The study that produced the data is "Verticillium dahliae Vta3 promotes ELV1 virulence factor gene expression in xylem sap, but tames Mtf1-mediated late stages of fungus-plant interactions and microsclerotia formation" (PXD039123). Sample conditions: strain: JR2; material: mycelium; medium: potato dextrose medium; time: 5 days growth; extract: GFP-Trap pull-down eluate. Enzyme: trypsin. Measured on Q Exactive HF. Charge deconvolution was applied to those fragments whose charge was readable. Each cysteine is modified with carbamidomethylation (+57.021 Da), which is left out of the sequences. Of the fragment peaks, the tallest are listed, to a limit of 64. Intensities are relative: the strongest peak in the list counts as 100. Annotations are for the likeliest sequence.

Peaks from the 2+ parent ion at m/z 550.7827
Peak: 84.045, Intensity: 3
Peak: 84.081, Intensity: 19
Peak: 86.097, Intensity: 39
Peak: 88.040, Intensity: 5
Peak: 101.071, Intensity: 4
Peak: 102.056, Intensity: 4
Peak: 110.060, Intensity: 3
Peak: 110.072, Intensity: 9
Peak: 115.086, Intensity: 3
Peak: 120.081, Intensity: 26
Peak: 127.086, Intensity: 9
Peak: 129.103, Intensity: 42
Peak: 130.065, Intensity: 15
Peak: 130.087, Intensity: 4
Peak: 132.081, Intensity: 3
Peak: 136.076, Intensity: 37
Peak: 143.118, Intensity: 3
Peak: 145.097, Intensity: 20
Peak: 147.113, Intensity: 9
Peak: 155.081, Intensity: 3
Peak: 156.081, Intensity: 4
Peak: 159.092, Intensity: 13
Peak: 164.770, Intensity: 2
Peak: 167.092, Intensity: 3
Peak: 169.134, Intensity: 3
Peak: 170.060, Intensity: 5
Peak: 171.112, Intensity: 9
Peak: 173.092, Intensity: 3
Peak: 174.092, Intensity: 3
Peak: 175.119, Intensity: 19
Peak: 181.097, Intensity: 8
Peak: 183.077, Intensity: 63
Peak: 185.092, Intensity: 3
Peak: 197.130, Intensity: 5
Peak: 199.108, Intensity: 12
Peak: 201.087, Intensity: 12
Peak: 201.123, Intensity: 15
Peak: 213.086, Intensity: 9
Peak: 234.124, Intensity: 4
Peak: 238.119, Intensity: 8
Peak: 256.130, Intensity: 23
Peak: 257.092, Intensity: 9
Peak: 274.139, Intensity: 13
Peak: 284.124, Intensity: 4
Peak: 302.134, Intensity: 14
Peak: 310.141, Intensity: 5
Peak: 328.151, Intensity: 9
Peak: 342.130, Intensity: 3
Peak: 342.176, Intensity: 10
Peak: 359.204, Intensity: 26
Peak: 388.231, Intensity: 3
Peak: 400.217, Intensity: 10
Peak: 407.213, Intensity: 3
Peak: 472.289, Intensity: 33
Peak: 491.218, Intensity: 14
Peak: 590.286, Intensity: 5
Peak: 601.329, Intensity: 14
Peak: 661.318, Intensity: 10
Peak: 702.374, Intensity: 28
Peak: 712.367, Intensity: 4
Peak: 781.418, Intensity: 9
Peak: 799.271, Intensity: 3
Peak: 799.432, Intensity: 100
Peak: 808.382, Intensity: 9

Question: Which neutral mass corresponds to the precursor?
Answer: Computed: 1099.551 Da. Method: (m/z − 1.00728) × 2.

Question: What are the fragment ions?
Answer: 175.12 (y1 +R), 359.20 (y3 +PS), 472.29 (y4 +L), 601.33 (y5 +E), 702.37 (y6 +T), 799.43 (y7 +P), 400.22 (y7 2+), 201.09 (b2 +[Acetyl]-SA), 302.13 (b3 +T), 342.18 (y3-NH3), 781.42 (y7-H2O), 183.08 (b2-H2O), 284.12 (b3-H2O), 102.06 (a1), 173.09 (a2), 274.14 (a3), 171.11 (TP-CO internal), 181.10 (TP-H2O internal), 185.09 (PS internal), 199.11 (TP internal), 310.14 (PTE-H2O internal), 328.15 (PTE internal), 84.05 (Imm-E-H2O), 86.10 (Imm-L/I)

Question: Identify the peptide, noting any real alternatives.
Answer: {"[Acetyl]-SATPTELPSR": "confident"}

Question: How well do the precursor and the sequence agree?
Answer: Compared with the calculated m/z (550.7828), the error amounts to -0.1 ppm.

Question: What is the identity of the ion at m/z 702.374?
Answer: Ion y6 is the peak at m/z 702.374: the last 6 residues (TELPSR), charge 1+.

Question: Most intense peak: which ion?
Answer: The peak at m/z 799.432 comes from y7, that is, the last 7 residues (PTELPSR), charge 1+.